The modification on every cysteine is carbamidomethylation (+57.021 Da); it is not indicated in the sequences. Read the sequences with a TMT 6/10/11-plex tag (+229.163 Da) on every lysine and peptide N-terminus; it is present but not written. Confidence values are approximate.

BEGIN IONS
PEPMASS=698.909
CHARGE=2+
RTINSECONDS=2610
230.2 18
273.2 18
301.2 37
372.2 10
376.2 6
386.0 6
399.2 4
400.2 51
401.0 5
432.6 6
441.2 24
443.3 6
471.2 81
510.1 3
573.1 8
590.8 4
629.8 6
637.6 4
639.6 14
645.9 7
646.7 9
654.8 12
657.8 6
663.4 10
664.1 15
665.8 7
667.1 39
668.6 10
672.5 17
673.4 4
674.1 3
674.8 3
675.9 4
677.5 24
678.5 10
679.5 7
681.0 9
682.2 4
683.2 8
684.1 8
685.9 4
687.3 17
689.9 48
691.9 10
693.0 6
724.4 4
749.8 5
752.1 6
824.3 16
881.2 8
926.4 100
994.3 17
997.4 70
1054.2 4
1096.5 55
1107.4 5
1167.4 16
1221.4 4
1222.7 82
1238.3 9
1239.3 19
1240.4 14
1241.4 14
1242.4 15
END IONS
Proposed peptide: AVAPQQGLLDR, probability 99%
Modified residues: only the fixed ones
Calculated mass: 1395.8037 Da
Bonds covered: 6 of 10
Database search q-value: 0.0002
Protein: Zinc finger MYM-type protein 4 (Zmym4, A2A791)
Residues: 261-271
Taxon: Mus musculus
Neutral mass: 1395.803 Da
Annotated peaks: 926.4 -> y8; 997.4 -> y9; 1096.5 -> y10; 301.2 -> b1; 400.2 -> b2; 471.2 -> b3; 824.3 -> b6; 1107.4 -> b9; 1222.7 -> b10; 386.0 -> y3-NH3; 683.2 -> y6-H2O; 273.2 -> a1; 372.2 -> a2; 443.3 -> a3; 689.9 -> precursor-H2O²⁺; 401.0 -> b2+i

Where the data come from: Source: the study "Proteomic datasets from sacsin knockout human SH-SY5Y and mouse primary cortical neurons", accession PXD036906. The biological source of the sample is Mus musculus. Protein cleavage by trypsin. Precursors were fragmented using CID. MS2 resolution: low (0.5 m/z tolerance).